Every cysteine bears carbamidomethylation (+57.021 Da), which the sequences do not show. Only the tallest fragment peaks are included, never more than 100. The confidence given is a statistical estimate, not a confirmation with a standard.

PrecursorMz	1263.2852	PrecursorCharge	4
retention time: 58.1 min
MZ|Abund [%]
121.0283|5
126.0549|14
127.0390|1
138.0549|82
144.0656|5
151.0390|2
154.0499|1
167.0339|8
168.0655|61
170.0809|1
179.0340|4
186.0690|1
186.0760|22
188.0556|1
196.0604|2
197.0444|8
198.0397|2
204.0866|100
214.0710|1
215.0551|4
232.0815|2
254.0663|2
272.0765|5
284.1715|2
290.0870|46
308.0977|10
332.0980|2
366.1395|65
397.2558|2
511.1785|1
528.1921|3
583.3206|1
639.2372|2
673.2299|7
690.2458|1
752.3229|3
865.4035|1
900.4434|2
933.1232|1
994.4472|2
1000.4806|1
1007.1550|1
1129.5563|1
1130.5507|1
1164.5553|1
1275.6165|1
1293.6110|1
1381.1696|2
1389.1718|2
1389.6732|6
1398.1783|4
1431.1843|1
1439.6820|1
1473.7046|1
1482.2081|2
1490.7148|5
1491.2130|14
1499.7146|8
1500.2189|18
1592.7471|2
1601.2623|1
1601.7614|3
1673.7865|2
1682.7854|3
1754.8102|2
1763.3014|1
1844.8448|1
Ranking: {"GDTHTQILEGLQFNLTQTSEADIHK, glycosylated (about 2254 Da of glycan, composition uncertain)": 0.90}
Precursor neutral mass: 5049.112 Da
Fragment assignments:
ion	m/z
y2 +HK	284.1715
y3 +I	397.2558
y5 +AD	583.3206
y8 +TSE	900.4434
y10 +TQ	1129.5563
ox HexNAc fragment	138.0549
ox HexNAc fragment	144.0656
ox HexNAc-2H2O	168.0655
ox HexNAc-H2O	186.0760
ox HexNAc	204.0866
ox NeuGc-H2O	290.0870
ox NeuGc	308.0977
ox HexHexNAc	366.1395
ox Hex2HexNAc	528.1921
Y2++	1601.7614
Y5++	1844.8448
y10 M+1	1130.5507

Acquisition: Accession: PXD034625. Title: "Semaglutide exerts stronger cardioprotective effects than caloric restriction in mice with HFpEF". The sample originates from Mus musculus. The sample was digested using trypsin. Peptide fragmentation: HCD.